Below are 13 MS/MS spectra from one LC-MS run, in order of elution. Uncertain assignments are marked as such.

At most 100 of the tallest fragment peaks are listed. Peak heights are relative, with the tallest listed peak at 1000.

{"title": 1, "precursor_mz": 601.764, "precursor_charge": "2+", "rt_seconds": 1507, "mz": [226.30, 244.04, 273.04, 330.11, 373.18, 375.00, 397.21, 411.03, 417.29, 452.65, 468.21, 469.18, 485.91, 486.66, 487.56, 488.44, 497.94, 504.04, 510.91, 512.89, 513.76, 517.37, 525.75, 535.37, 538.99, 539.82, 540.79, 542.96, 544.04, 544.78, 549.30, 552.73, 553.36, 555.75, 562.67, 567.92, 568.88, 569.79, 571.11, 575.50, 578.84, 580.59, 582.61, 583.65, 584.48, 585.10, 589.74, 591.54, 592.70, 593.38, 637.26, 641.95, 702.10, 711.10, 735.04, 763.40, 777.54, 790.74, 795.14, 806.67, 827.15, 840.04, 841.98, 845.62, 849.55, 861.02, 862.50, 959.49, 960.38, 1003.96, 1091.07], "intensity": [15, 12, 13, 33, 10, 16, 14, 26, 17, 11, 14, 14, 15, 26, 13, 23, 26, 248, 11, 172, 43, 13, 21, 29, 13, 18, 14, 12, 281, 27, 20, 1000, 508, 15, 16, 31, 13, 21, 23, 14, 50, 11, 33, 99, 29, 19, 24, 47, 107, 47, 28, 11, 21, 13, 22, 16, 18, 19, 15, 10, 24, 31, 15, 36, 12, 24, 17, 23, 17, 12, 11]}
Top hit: [Gln->pyro-Glu]-QSLS[Phospho]KKGS[Phospho]PK (likely) or [Gln->pyro-Glu]-QS[Phospho]LSKKGS[Phospho]PK (long shot)
Positional isomers that this scan does not fully resolve.
Protein match: Solute carrier family 22 member 21 (Slc22a21, Q9WTN6); Protein's organism: Mus musculus
Peak identities, assuming the first: y3 at 411.03; b8 at 959.49; b6-98 at 637.26; prec-98^2 at 552.73; prec-18^2 at 592.70; b8+i at 960.38

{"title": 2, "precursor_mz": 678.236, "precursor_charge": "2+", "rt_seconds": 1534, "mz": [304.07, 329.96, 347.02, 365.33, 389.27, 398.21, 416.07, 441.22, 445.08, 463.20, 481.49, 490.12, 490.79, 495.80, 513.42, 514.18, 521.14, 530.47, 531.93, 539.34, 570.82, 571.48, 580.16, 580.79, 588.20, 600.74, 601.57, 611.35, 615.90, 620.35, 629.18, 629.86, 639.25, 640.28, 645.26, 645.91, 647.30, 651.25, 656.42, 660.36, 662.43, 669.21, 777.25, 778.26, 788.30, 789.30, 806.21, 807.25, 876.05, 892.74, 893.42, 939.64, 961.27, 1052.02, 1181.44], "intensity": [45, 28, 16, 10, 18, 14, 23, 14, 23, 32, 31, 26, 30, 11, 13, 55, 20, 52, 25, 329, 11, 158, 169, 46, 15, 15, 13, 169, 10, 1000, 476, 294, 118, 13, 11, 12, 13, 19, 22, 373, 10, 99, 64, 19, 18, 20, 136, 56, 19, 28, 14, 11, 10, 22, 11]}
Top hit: [Gln->pyro-Glu]-QS[Phospho]PSSS[Phospho]PTHER (very likely)
Formula: C48H76N16O26P2; Cleavages seen: 5 of 10; Protein match: Choline-phosphate cytidylyltransferase A (Pcyt1a, P49586); Protein's organism: Mus musculus
Peak identities: y2 at 304.07; y5 at 639.25; y6 at 806.21; y9^2 at 539.34; b4 at 463.20; b9 at 1052.02; y9-98^2 at 490.12; b4-18 at 445.08; b5-18 at 531.93; prec-98^2 at 629.18; prec-18^2 at 669.21; y5+i at 640.28; y6+i at 807.25

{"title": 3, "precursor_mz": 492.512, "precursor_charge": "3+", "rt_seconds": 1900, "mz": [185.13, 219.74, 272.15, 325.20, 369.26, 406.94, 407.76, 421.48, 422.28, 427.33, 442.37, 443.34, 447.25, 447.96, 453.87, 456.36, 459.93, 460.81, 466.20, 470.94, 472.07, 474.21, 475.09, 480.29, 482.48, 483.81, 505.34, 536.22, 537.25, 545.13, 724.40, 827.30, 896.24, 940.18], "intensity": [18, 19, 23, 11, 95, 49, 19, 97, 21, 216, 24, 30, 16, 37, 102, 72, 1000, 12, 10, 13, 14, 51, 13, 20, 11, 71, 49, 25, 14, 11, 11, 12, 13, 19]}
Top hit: YEHDS[Phospho]DLS[Phospho]PPR (very likely)
Formula: C56H84N16O27P2; Cleavages seen: 3 of 10; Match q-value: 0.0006; Protein match: BUD13 homolog (Bud13, Q8R149); Protein's organism: Mus musculus
Peak identities: y2 at 272.15; y3 at 369.26; y4 at 536.22; b7-98^2 at 421.48; b8-98^2 at 505.34; prec-98^3 at 459.93

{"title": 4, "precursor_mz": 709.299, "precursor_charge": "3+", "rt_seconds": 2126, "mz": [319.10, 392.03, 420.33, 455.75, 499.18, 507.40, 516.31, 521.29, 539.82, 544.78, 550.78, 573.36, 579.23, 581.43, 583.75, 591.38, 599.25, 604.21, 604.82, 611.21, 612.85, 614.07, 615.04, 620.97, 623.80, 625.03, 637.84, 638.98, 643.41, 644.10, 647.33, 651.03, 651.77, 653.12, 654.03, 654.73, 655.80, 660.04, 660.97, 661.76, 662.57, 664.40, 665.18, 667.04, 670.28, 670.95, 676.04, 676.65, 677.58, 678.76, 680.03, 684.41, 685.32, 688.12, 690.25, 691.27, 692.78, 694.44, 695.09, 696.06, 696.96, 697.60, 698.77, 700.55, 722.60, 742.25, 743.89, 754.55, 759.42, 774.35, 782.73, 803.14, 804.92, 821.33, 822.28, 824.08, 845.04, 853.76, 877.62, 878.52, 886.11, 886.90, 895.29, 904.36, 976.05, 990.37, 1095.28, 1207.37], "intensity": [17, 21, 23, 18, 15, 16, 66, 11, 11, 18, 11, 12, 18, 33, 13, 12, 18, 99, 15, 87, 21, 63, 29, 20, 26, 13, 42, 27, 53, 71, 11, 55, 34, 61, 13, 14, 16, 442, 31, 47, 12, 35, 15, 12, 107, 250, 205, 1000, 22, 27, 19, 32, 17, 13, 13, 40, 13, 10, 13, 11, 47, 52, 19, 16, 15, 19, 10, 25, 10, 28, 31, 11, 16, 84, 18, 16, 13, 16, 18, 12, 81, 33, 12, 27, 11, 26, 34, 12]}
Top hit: RGS[Phospho]VVYS[Phospho]EGPIDGQTTGDK (very likely)
Formula: C82H134N24O38P2; Cleavages seen: 6 of 18; Protein match: Testis expressed gene 21 (Tex21, Q9R0U9); Protein's organism: Mus musculus
Peak identities: y4 at 420.33; y8 at 821.33; y10^2 at 516.31; y14^2 at 774.35; b9 at 1095.28; b16^2 at 904.36; b18^2 at 990.37; b11-98^2 at 604.21; b12-98^2 at 661.76; b14-98^2 at 754.55; prec-98^3 at 676.65; y8+i at 822.28

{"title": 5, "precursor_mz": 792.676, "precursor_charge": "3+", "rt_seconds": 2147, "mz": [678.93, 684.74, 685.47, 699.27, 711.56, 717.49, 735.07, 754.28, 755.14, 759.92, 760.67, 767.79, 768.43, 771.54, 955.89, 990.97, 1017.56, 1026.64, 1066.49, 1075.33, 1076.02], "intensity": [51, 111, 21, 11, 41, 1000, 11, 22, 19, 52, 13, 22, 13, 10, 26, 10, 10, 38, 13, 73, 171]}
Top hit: LLPAAS[Phospho]SDAESGTGSS[Phospho]DREPIR (long shot) or LLPAAS[Phospho]SDAESGTGS[Phospho]SDREPIR (long shot) or LLPAAS[Phospho]SDAES[Phospho]GTGSSDREPIR (long shot) or LLPAASS[Phospho]DAESGTGSS[Phospho]DREPIR (long shot)
Positional isomers that this scan does not fully resolve.
Peak identities, assuming the first: y17^2 at 955.89; y20^2 at 1075.33; y20^3 at 717.49; y20-98^2 at 1026.64; y20-98^3 or y19^3 at 684.74

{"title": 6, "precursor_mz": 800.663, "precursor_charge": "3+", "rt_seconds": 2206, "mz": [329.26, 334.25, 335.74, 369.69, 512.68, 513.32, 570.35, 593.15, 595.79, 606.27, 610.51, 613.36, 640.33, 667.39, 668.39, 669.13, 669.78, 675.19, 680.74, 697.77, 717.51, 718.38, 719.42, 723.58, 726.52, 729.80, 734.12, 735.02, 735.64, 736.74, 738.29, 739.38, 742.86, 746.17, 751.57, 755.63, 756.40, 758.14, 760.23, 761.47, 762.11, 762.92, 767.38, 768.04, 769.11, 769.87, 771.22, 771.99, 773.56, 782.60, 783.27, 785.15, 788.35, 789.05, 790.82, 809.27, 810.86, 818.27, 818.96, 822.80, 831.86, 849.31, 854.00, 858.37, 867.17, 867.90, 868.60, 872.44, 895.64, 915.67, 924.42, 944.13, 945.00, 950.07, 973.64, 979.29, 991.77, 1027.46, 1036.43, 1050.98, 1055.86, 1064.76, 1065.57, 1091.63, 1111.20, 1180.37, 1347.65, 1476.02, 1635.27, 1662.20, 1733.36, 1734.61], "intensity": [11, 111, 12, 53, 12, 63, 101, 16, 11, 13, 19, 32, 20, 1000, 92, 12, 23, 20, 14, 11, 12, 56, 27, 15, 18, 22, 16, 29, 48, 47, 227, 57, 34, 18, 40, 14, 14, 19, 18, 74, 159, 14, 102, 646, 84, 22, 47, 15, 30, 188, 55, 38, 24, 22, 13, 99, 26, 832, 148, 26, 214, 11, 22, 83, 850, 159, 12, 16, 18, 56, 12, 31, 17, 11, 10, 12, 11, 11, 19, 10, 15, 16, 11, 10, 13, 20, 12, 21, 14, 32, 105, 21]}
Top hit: GLEALRDT[Phospho]DES[Phospho]EGEAPGPSGPR (near certain)
Formula: C91H148N28O44P2; Cleavages seen: 7 of 21; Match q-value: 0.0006; Protein match: EZH inhibitory protein (Ezhip, B1B0V2); Protein's organism: Mus musculus
Peak identities: y5 at 513.32; y6 at 570.35; y7 at 667.39; y7^2 at 334.25; y8^2 at 369.69; y13^2 at 675.19; b10 at 1180.37; b13^2 at 767.38; b12-18^2 at 729.80; b13-98^2 at 718.38; b14-98^2 at 782.60; b14-18^2 at 822.80; b15-98^2 at 818.27; b15-18^2 at 858.37; b18-98^2 at 944.13; b14^2 or y16-98^2 at 831.86; prec-98^3 at 768.04; y7+i at 668.39

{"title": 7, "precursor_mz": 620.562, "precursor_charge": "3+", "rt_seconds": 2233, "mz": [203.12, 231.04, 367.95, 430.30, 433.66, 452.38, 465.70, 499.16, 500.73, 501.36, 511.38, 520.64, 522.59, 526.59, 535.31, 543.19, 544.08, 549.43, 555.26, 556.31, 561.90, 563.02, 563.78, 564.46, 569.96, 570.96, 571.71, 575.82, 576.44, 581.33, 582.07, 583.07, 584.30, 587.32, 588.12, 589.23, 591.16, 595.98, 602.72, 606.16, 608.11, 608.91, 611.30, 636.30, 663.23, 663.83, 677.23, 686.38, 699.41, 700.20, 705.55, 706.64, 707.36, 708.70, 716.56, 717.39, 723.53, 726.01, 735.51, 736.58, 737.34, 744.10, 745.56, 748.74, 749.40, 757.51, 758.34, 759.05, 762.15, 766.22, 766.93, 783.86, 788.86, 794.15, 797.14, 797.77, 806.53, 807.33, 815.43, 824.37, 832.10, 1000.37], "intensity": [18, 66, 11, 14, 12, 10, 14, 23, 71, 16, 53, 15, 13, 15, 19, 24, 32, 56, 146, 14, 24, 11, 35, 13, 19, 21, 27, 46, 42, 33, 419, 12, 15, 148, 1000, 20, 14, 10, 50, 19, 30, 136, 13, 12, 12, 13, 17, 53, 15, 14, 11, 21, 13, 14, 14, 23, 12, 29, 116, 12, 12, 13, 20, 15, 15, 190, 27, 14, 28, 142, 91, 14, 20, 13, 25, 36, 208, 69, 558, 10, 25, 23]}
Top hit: TEC[Carbamidomethyl]GSTGS[Phospho]PASS[Phospho]FHFK (toss-up) or TEC[Carbamidomethyl]GSTGS[Phospho]PAS[Phospho]SFHFK (long shot)
Positional isomers that this scan does not fully resolve.
Protein match: Eukaryotic elongation factor 2 kinase (Eef2k, O08796); Protein's organism: Mus musculus
Peak identities, assuming the first: y8 at 1000.37; y8^2 at 500.73; y13^2 at 735.51; y14^2 at 815.43; y15^3 at 587.32; b2 at 231.04; y10-98^2 at 563.78; y13-98^2 at 686.38; y14-98^2 at 766.22; y14-18^2 at 806.53; b8-98 at 762.15; prec-98^3 at 588.12

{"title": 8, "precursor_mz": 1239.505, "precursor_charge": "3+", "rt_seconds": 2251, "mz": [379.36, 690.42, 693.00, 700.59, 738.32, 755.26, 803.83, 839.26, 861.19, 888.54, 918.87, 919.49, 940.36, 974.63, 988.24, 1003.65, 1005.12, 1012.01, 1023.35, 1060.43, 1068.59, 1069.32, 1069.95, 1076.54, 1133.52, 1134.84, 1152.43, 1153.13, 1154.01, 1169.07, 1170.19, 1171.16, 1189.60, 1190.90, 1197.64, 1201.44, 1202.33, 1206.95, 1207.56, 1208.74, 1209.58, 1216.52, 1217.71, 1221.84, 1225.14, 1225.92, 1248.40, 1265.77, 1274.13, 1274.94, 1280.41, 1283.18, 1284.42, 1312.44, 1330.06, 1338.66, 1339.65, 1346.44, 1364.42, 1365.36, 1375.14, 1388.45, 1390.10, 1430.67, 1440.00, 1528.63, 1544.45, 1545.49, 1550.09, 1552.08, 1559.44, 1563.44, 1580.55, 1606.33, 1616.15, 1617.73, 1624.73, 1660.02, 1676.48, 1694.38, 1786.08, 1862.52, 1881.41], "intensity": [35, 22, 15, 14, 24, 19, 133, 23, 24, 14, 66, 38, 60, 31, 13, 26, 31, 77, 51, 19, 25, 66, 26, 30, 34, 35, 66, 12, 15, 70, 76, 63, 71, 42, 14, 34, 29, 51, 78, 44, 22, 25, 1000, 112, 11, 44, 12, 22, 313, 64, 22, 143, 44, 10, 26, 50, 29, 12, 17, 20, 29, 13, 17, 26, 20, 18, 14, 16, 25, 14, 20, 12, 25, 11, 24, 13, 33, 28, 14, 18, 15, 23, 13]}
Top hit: [Gln->pyro-Glu]-QADVADQQTTELPAENGETENQS[Phospho]PAS[Phospho]EEEKEAK (very likely)
Formula: C144H228N40O71P2; Cleavages seen: 7 of 32; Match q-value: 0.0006; Protein match: Non-histone chromosomal protein HMG-14 (Hmgn1, P18608); Protein's organism: Mus musculus
Peak identities: y13^2 at 803.83; y15^2 at 918.87; y18^2 at 1068.59; y19^2 at 1133.52; y21^2 at 1217.71; y22^2 at 1274.13; b9 at 940.36; b11 at 1170.19; b12 at 1283.18; b15 at 1580.55; b10-18 at 1023.35; b18-18 at 1862.52; b11+i at 1171.16

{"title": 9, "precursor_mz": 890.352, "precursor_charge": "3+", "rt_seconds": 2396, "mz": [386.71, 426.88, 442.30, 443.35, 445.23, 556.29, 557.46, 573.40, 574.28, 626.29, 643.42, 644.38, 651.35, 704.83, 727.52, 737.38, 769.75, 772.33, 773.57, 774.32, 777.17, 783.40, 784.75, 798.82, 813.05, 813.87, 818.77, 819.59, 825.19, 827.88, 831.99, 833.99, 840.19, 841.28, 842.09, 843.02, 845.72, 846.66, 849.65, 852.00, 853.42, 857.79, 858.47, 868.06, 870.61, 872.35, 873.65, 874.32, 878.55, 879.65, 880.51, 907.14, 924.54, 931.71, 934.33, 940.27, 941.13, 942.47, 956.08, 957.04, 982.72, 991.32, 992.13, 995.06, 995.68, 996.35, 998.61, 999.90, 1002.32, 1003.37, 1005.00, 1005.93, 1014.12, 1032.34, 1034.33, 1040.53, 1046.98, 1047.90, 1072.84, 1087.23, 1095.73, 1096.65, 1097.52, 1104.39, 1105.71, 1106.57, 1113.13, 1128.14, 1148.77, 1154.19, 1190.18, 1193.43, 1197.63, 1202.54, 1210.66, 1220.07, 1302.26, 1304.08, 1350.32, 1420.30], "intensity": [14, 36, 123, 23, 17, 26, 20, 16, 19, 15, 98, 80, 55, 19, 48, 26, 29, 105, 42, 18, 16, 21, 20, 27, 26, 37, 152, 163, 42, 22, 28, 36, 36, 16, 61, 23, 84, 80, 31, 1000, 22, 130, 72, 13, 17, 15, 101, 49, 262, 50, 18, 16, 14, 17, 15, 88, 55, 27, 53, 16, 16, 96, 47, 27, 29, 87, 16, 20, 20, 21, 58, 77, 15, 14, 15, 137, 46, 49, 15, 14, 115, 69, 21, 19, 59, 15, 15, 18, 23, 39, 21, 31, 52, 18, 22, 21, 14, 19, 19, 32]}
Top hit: QFSVQAEDERES[Phospho]T[Phospho]DDESNPLGR (very likely) or QFSVQAEDERES[Phospho]TDDES[Phospho]NPLGR (long shot)
Positional isomers that this scan does not fully resolve.
Formula: C101H159N31O50P2; Cleavages seen: 7 of 21; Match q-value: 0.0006; Protein match: E3 ubiquitin-protein ligase TRIP12 (Trip12, G5E870); Protein's organism: Mus musculus
Peak identities, assuming the first: y4 at 442.30; y5 at 556.29; y6 at 643.42; y7 at 772.33; y13^2 at 818.77; y17^2 at 1040.53; y20^2 at 1197.63; y14-98^2 at 833.99; y16-98^2 at 956.08; y17-98^2 at 991.32; y15^2 or b15-18^2 at 940.27; y16-17^2 or y16-18^2 at 996.35; y18-18^2 or y18-17^2 at 1095.73; prec-98^3 at 857.79; y4+i at 443.35

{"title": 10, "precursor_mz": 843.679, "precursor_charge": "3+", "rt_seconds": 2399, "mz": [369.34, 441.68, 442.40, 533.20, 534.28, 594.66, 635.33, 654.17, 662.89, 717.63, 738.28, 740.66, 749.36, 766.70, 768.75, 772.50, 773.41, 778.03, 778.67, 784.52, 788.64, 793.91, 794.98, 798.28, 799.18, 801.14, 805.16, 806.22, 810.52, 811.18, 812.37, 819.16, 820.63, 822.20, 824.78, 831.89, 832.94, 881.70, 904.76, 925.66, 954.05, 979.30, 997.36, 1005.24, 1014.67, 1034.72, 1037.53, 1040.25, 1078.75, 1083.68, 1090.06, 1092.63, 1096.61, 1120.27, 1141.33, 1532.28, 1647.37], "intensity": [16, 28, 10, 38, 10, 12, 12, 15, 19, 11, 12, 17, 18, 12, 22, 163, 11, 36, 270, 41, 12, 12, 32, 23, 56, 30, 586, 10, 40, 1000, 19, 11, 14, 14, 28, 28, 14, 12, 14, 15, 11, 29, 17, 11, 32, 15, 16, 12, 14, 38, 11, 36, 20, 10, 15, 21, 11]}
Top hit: [Gln->pyro-Glu]-QTRSS[Phospho]GSET[Phospho]EQVVDFSDRETK (toss-up) or [Gln->pyro-Glu]-QTRS[Phospho]SGSET[Phospho]EQVVDFSDRETK (long shot) or [Gln->pyro-Glu]-QT[Phospho]RSSGSET[Phospho]EQVVDFSDRETK (long shot) or [Gln->pyro-Glu]-QTRSS[Phospho]GSETEQVVDFS[Phospho]DRETK (long shot)
Positional isomers that this scan does not fully resolve.
Peak identities, assuming the first: y4 at 533.20; y7^2 at 441.68; b13 at 1532.28; b14^2 at 824.78; b20^3 at 794.98; y13-98^2 at 768.75; b8-98 at 798.28; b19-98^2 at 1092.63; prec-98^3 at 811.18; y4+i at 534.28

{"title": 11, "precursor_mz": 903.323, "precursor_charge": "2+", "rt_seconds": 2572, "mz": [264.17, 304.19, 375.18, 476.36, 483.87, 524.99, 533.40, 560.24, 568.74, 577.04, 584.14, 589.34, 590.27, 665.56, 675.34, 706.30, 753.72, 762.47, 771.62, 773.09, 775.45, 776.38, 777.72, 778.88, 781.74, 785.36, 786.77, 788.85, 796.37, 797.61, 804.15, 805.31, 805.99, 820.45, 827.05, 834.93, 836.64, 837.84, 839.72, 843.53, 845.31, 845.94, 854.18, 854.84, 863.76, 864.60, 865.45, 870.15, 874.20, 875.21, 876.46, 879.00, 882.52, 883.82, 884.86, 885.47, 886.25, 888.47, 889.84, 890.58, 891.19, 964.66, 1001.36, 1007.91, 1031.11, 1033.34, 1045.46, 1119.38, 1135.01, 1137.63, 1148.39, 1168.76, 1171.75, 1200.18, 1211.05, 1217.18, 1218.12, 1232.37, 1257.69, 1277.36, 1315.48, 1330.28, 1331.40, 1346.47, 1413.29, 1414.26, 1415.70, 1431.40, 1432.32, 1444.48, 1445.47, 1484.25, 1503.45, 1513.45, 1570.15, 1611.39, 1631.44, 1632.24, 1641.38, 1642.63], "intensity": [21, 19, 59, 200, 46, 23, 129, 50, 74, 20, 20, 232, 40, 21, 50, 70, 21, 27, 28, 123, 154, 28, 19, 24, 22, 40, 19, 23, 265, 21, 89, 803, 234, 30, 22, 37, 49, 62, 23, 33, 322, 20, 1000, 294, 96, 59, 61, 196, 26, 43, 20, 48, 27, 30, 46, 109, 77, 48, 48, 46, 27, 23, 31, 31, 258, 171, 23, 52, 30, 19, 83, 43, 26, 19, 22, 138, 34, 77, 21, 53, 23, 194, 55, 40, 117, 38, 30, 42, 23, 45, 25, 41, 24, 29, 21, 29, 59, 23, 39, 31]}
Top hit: HGS[Phospho]S[Phospho]EDEEWLTAER (near certain)
Formula: C68H102N20O34P2; Cleavages seen: 11 of 13; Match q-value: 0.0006; Protein match: Ubiquitin carboxyl-terminal hydrolase 9X (Usp9x, P70398); Protein's organism: Mus musculus
Peak identities: y2 at 304.19; y3 at 375.18; y5 at 589.34; y6 at 775.45; y8 at 1033.34; y9 at 1148.39; y10 at 1277.36; y11 at 1444.48; y12 at 1611.39; y12^2 at 805.99; b6 at 773.09; b8 at 1031.11; b9 at 1217.18; b10 at 1330.28; b11 at 1431.40; b13 at 1631.44; y11-98 at 1346.47; y12-98 at 1513.45; b7-98 at 804.15; b10-98 at 1232.37; b11-18 at 1413.29; prec-98^2 at 854.18; y5+i at 590.27; y6+i at 776.38; b9+i at 1218.12; b10+i at 1331.40; b11-18+i at 1414.26; b11+i at 1432.32; y11+i at 1445.47

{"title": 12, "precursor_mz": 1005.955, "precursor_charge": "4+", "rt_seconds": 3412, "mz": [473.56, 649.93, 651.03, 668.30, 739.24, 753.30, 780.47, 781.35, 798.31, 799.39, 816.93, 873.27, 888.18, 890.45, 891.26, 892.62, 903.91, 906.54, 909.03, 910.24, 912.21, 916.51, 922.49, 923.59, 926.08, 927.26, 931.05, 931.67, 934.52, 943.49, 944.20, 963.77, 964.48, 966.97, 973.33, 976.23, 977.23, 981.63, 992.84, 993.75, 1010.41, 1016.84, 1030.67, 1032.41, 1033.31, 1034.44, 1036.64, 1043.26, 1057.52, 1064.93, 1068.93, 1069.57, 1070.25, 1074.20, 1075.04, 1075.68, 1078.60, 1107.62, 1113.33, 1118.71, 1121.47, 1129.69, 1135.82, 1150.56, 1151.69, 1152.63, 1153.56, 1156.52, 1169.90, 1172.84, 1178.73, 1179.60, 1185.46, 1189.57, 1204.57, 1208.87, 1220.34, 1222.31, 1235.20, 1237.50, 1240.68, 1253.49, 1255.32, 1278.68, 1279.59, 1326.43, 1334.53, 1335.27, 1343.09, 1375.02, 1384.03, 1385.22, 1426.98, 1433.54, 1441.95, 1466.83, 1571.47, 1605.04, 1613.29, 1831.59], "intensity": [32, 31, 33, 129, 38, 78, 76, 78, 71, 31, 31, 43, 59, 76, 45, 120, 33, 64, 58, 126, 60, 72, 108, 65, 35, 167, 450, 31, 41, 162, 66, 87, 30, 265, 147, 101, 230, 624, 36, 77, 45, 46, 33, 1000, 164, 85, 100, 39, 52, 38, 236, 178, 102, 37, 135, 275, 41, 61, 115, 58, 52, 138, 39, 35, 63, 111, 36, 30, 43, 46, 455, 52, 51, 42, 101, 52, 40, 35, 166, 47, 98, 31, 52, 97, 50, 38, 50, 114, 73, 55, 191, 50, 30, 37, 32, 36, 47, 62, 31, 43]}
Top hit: DGEGPDNLEPAC[Carbamidomethyl]PLSLPLQGNHTAADMYLS[Phospho]PLRS[Phospho]PK (very likely)
Formula: C166H264N46O62P2S2; Cleavages seen: 10 of 35; Protein match: Retinoblastoma-associated protein (Rb1, P13405); Protein's organism: Mus musculus
Peak identities: y8 at 1057.52; y20^2 at 1178.73; y21^2 at 1235.20; y23^2 at 1335.27; y24^2 at 1384.03; y25^3 at 976.23; y27^3 at 1032.41; y33^3 at 1240.68; b8 at 798.31; b9 at 927.26; b33^3 at 1204.57; y10-98 at 1253.49; y20-98^2 at 1129.69; b7-17 at 668.30; b8-17 at 781.35; b9-17 at 910.24; b12-18 at 1237.50; prec-98^4 at 981.63; b8+i at 799.39

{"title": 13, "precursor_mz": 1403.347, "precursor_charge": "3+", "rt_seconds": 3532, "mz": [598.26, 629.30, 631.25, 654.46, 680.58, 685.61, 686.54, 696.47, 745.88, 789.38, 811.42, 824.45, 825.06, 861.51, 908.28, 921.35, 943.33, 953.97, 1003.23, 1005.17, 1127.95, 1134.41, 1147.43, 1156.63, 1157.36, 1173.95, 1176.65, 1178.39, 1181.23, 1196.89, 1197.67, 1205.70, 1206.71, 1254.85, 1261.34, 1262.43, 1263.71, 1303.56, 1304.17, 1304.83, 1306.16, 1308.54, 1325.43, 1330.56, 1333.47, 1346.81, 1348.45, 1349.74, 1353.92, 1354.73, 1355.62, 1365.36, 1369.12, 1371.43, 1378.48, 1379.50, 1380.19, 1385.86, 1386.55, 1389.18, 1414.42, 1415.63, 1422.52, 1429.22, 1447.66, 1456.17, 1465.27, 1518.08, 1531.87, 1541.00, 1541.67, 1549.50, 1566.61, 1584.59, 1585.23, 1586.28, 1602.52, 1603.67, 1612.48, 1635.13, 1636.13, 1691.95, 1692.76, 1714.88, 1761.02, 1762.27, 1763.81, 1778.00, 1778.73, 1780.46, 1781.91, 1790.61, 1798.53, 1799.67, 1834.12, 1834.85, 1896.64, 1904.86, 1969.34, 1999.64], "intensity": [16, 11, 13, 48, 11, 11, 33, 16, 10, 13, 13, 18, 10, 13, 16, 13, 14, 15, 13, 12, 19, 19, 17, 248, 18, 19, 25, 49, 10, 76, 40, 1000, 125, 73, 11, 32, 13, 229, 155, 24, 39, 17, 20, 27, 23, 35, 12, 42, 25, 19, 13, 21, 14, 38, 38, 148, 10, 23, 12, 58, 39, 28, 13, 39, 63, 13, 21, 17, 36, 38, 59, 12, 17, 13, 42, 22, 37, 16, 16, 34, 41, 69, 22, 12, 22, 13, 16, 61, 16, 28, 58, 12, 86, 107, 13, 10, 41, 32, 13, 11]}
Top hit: EALNIIGDISTSTVSTPVPPPVDDTWLQNTSGHS[Phospho]PTPQR (long shot) or EALNIIGDISTSTVSTPVPPPVDDTWLQNTS[Phospho]GHSPTPQR (long shot) or EALNIIGDISTSTVSTPVPPPVDDTWLQNT[Phospho]SGHSPTPQR (long shot) or EALNIIGDISTSTVSTPVPPPVDDTWLQNTSGHSPT[Phospho]PQR (long shot)
Positional isomers that this scan does not fully resolve.
Protein match: Dynamin-2 (Dnm2, P39054); Protein's organism: Mus musculus
Peak identities, assuming the first: y12 at 1389.18; y21^2 at 1205.70; y23^2 at 1303.56; y28^2 at 1541.00; y30^2 at 1635.13; b14 at 1414.42; b16 at 1602.52; b18 at 1798.53; y12-18 at 1371.43; y24-98^2 at 1304.83; y20^2 or y21-98^2 at 1156.63; b16+i at 1603.67; b18+i at 1799.67

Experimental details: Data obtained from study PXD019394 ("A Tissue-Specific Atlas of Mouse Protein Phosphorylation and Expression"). This one is from Mus musculus. Experimental condition: run type: fraction series; material: testis; extract: phosphopeptides, SCX-IMAC enrichment; fraction: 5. The digesting enzyme was trypsin. Data were collected with CID fragmentation on LTQ Orbitrap. Low-resolution MS/MS; allow 0.5 m/z on fragment masses.